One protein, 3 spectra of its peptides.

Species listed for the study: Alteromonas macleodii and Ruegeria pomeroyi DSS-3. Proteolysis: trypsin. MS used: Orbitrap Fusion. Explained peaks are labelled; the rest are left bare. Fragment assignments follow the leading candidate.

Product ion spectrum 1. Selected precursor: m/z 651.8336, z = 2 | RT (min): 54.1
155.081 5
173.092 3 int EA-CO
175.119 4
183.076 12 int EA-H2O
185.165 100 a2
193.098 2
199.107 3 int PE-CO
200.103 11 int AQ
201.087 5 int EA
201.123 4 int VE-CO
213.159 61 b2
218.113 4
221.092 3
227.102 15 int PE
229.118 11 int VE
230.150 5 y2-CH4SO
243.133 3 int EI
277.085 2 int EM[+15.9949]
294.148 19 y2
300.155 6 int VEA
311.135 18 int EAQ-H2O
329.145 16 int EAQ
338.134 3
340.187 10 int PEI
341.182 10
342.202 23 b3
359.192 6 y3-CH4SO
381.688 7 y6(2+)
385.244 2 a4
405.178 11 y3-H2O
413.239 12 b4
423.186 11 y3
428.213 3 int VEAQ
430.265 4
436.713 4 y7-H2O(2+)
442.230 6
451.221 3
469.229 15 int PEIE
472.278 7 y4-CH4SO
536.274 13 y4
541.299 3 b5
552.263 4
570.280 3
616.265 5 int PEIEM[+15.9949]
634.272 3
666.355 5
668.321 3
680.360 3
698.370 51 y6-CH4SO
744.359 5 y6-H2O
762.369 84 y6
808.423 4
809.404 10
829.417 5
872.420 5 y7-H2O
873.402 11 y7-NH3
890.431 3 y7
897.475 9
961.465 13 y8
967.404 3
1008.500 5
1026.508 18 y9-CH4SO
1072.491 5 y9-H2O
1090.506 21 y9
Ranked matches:
- LVEAQPEIEM[+15.9949]K, very strong, 99%

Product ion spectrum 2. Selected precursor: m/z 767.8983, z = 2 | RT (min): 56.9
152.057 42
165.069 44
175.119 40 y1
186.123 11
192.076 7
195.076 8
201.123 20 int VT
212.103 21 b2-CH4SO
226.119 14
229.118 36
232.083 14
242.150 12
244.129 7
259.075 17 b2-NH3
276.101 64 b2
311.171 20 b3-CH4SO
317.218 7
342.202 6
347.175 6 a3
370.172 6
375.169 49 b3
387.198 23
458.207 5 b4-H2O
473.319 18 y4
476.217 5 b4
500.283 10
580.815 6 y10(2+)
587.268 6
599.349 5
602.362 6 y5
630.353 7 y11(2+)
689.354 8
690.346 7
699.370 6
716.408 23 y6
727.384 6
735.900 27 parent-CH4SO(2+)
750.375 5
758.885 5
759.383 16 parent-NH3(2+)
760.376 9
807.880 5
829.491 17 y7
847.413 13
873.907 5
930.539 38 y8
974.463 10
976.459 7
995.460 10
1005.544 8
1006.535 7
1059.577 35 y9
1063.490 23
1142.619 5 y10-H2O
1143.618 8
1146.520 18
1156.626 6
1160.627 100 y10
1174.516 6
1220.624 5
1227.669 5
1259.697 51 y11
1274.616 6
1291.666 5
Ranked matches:
- M[+15.9949]QVTETLNEGLKR, very strong, 99%
Likely co-fragmented peptide: VELQSESAGDEAGIK (2+), giving b2 229.118, y3 317.218, b3 342.202, y9 847.413, y10 976.459, y11 1063.490

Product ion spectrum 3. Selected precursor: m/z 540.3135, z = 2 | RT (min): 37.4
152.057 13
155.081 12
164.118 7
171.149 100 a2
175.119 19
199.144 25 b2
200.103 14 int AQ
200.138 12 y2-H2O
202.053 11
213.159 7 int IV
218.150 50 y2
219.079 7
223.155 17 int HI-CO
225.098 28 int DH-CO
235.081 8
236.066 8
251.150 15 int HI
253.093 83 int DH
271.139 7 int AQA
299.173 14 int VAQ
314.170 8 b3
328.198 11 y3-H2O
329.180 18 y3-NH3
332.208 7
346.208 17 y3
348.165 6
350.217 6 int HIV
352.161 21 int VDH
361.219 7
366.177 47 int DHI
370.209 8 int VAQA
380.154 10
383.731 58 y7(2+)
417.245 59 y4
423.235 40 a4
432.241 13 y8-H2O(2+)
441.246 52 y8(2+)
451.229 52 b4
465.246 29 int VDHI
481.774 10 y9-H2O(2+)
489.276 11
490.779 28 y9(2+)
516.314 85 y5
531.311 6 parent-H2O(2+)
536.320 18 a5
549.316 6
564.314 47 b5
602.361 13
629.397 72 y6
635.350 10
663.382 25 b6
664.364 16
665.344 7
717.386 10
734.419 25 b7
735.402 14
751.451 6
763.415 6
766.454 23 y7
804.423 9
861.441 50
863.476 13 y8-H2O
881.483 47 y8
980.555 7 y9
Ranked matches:
- VVDHIVAQAK, very strong, 99%

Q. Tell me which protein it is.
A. Trigger factor (tig, Q5LR43, Ruegeria pomeroyi).

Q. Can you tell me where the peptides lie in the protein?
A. MQVTETLNEGLKR (1-13), LVEAQPEIEMK (32-42), VVDHIVAQAK (413-422).

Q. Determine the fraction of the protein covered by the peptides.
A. That is 34 of 443 residues, so 8%.